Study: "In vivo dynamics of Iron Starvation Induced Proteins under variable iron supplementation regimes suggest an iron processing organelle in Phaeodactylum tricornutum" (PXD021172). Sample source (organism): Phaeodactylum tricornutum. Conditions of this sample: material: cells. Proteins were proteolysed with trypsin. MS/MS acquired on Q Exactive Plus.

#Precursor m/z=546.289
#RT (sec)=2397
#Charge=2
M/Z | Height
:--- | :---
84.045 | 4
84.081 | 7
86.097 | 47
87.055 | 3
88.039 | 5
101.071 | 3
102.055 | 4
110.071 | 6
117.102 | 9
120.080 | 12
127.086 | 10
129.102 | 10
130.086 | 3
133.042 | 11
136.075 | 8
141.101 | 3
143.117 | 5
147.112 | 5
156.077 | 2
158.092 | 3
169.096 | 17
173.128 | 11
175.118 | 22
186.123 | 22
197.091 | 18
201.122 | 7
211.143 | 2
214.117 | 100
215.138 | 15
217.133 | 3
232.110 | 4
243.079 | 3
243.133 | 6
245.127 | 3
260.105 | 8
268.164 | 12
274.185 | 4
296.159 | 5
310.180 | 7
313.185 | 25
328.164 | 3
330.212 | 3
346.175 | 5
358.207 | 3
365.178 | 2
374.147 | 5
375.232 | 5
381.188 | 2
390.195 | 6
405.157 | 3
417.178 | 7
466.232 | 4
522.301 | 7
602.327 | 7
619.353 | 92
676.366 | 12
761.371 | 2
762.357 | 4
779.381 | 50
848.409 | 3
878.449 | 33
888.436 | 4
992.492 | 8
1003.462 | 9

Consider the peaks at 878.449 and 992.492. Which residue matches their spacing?
The interval measures 114.043 and matches asparagine (N), residue mass 114.043.

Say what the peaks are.
ion	m/z
N immonium	87.06
F immonium	120.08
C(cam) immonium	133.04
y1-NH3	158.09
TV-CO internal	173.13
y1	175.12
a2	186.12
b2-NH3	197.09
TV internal	201.12
b2	214.12
PF-CO internal	217.13
VC[+57.0215]-CO internal	232.11
PF internal	245.13
VC[+57.0215] internal	260.11
y2	274.19
b3-NH3	296.16
y5^2	310.18
b3	313.19
PFT-H2O internal	328.16
PFT internal	346.18
y3-NH3	358.21
NVC[+57.0215] internal	374.15
y3	375.23
y6-H2O^2	381.19
y6^2	390.20
C[+57.0215]PF internal	405.16
y4	522.30
y5-NH3	602.33
y5	619.35
y6-H2O	761.37
y6-NH3	762.36
y6	779.38
y7	878.45
y8	992.49

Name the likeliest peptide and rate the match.
VNVC[+57.0215]PFTVR [very strong, 99%]

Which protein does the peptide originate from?
Plant heme peroxidase family profile domain-containing protein (PTTT1_LOCUS8944, A0A8J9S1J7), residues 28 to 36.

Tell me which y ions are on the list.
y1, y2, y3, y4, y5, y6, y7 and y8.

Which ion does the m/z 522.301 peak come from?
m/z 522.301, ion y4, the last 4 residues (FTVR), charge 1+.